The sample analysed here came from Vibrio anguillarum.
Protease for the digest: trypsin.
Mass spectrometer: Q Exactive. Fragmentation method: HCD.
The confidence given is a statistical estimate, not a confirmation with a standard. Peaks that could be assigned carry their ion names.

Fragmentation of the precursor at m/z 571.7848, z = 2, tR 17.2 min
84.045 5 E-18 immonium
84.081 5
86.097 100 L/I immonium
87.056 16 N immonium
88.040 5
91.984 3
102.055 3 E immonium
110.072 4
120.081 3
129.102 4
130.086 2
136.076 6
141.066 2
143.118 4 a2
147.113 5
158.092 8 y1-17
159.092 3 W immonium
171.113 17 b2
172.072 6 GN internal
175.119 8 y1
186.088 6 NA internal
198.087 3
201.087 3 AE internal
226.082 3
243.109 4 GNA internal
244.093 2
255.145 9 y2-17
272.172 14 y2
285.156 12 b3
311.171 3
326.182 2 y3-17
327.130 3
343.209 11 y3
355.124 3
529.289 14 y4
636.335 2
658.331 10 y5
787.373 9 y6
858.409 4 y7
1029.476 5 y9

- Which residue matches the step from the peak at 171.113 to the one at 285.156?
  The gap is 114.043, which matches asparagine (N), residue mass 114.043.

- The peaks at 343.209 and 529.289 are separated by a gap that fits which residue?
  The observed gap, 186.080, agrees with the residue mass of tryptophan (W), 186.079.

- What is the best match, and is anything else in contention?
  IGNAEEWAPR - firm

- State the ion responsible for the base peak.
  It is L/I immonium at m/z 86.097: the immonium ion of leucine or isoleucine.

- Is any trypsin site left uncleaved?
  No missed sites.

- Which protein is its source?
  Cytochrome c5 family protein (DYL72_07075, A0A1Y0P2C6), residues 82 to 91.

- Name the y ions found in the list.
  y1, y2, y3, y4, y5, y6, y7 and y9.